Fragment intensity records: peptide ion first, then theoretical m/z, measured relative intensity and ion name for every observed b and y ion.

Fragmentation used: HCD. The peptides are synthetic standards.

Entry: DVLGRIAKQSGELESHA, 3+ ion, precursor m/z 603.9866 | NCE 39
(215.1026,77) (b(2))
(227.1139,100) (y(2))
(314.1459,64) (y(3))
(328.1867,5) (b(3))
(443.1885,24) (y(4))
(491.2956,17) (b(9)++)
(534.8116,6) (b(10)++)
(541.3093,28) (b(5))
(556.2725,24) (y(5))
(654.3933,15) (b(6))
(725.4304,32) (b(7))
(741.8866,13) (y(14)++)
(742.3366,11) (y(7))
(798.4286,29) (y(15)++)
(829.3687,29) (y(8))
(853.5254,57) (b(8))

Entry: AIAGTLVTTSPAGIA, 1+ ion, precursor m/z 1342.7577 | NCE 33
(185.1284,23) (b(2))
(414.2347,94) (b(5))
(428.2504,100) (y(5))
(515.2824,45) (y(6))
(527.3188,88) (b(6))
(626.3872,42) (b(7))
(727.4349,26) (b(8))

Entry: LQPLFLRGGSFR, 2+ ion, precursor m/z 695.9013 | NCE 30
(175.1190,40) (y(1))
(242.1499,52) (b(2))
(339.2027,3) (b(3))
(452.2867,2) (b(4))
(523.2623,19) (y(5))
(575.3300,100) (y(10)++)
(639.3593,11) (y(11)++)
(679.3634,3) (y(6))
(792.4475,3) (y(7))
(868.5403,4) (b(7))
(939.5159,2) (y(8))
(1149.6527,28) (y(10))
(1216.6837,19) (b(11))

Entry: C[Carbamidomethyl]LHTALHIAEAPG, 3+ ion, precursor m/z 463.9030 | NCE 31
(173.0921,100) (y(2))
(244.1292,1) (y(3))
(274.1220,4) (b(2))
(411.1809,8) (b(3))
(417.2080,89) (b(7)++)
(473.7500,30) (b(8)++)
(509.2686,38) (b(9)++)
(512.2286,3) (b(4))
(573.7899,51) (b(10)++)
(583.2657,7) (b(5))
(609.3084,14) (b(11)++)
(696.3497,30) (b(6))
(807.4359,3) (y(8))
(833.4087,26) (b(7))
(946.4927,3) (b(8))
(1146.5724,1) (b(10))

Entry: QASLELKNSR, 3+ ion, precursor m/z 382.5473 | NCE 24
(175.1190,5) (y(1))
(188.6006,1) (y(3)++)
(200.1030,2) (b(2))
(252.6481,12) (y(4)++)
(262.1510,6) (y(2))
(287.1350,1) (b(3))
(309.1901,55) (y(5)++)
(373.7114,44) (y(6)++)
(376.1939,56) (y(3))
(400.2191,1) (b(4))
(430.2534,36) (y(7)++)
(473.7694,100) (y(8)++)
(486.2614,1) (b(9)++)
(504.2889,27) (y(4))
(509.2880,23) (y(9)++)
(529.2617,1) (b(5))
(617.3729,14) (y(5))
(746.4155,10) (y(6))
(859.4996,1) (y(7))

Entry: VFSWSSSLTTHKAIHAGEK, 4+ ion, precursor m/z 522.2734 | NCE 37
(147.1128,98) (y(1))
(247.1441,32) (b(2))
(333.1768,37) (y(3))
(334.1761,15) (b(3))
(404.2140,53) (y(4))
(427.2481,23) (y(8)++)
(495.7776,17) (y(9)++)
(541.2729,58) (y(5))
(546.3015,20) (y(10)++)
(585.3055,15) (b(16)+++)
(596.8253,40) (y(11)++)
(653.3673,18) (y(12)++)
(654.3569,16) (y(6))
(696.8834,38) (y(13)++)
(725.3940,48) (y(7))
(740.3994,52) (y(14)++)
(783.9153,100) (y(15)++)
(853.4890,56) (y(8))
(877.4547,19) (b(16)++)
(990.5479,28) (y(9))
(1091.5956,26) (y(10))

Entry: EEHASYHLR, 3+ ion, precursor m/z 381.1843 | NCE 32
(175.1190,48) (y(1))
(213.1346,52) (y(3)++)
(259.0925,1) (b(2))
(288.2030,100) (y(2))
(294.6663,17) (y(4)++)
(338.1823,21) (y(5)++)
(373.7008,20) (y(6)++)
(396.1514,6) (b(3))
(425.2619,68) (y(3))
(442.2303,12) (y(7)++)
(467.1885,3) (b(4))
(484.2170,1) (b(8)++)
(554.2205,2) (b(5))
(588.3253,19) (y(4))
(675.3573,31) (y(5))
(717.2839,1) (b(6))
(746.3944,27) (y(6))

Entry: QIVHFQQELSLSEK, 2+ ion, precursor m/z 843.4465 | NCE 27
(147.1128,19) (y(1))
(242.1499,29) (b(2))
(276.1554,16) (y(2))
(341.2183,18) (b(3))
(363.1874,57) (y(3))
(476.2715,7) (y(4))
(478.2773,9) (b(4))
(505.7563,7) (b(8)++)
(563.3035,30) (y(5))
(625.3456,14) (b(5))
(673.3409,100) (y(11)++)
(676.3876,6) (y(6))
(722.8752,68) (y(12)++)
(753.4042,8) (b(6))
(779.4172,33) (y(13)++)
(805.4302,5) (y(7))
(933.4888,17) (y(8))
(1010.5054,16) (b(8))
(1061.5474,33) (y(9))
(1123.5895,9) (b(9))
(1208.6157,66) (y(10))
(1210.6215,5) (b(10))
(1345.6747,62) (y(11))
(1444.7430,27) (y(12))

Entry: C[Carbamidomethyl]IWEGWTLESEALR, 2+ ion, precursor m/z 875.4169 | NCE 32
(175.1190,10) (y(1))
(274.1220,62) (b(2))
(288.2030,3) (y(2))
(359.2401,10) (y(3))
(460.2013,27) (b(3))
(488.2827,4) (y(4))
(575.3148,23) (y(5))
(589.2439,12) (b(4))
(646.2654,6) (b(5))
(704.3574,23) (y(6))
(738.8595,2) (y(12)++)
(817.4414,27) (y(7))
(832.3447,2) (b(6))
(918.4891,63) (y(8))
(933.3923,1) (b(7))
(1104.5684,26) (y(9))
(1161.5898,100) (y(10))
(1290.6324,43) (y(11))
(1476.7118,42) (y(12))

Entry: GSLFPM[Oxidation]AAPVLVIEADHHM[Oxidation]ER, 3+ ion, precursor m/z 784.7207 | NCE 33
(145.0608,4) (b(2))
(175.1190,19) (y(1))
(258.1448,78) (b(3))
(304.1616,8) (y(2))
(363.1610,22) (y(5)++)
(405.2133,13) (b(4))
(451.1969,13) (y(3))
(456.1931,8) (y(7)++)
(520.7144,6) (y(8)++)
(577.2564,9) (y(9)++)
(588.2559,24) (y(4))
(626.7906,10) (y(10)++)
(683.3326,19) (y(11)++)
(725.3148,57) (y(5))
(781.3932,100) (y(13)++)
(816.9117,32) (y(14)++)
(840.3417,18) (y(6))
(852.4303,40) (y(15)++)
(925.9480,19) (y(16)++)
(974.4744,60) (y(17)++)
(1040.4214,38) (y(8))
(1089.5216,26) (b(20)++)
(1153.5055,43) (y(9))
(1252.5739,29) (y(10))
(1365.6580,18) (y(11))
(1561.7792,48) (y(13))
(1632.8163,5) (y(14))
(1703.8534,5) (y(15))

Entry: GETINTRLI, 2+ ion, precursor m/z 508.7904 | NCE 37
(132.1019,3) (y(1))
(187.0713,35) (b(2))
(245.1860,3) (y(2))
(288.1190,14) (b(3))
(365.2345,1) (y(6)++)
(401.2871,6) (y(3))
(502.3347,19) (y(4))
(616.3777,100) (y(5))
(729.4617,29) (y(6))
(772.3948,3) (b(7))
(830.5094,26) (y(7))
(885.4789,1) (b(8))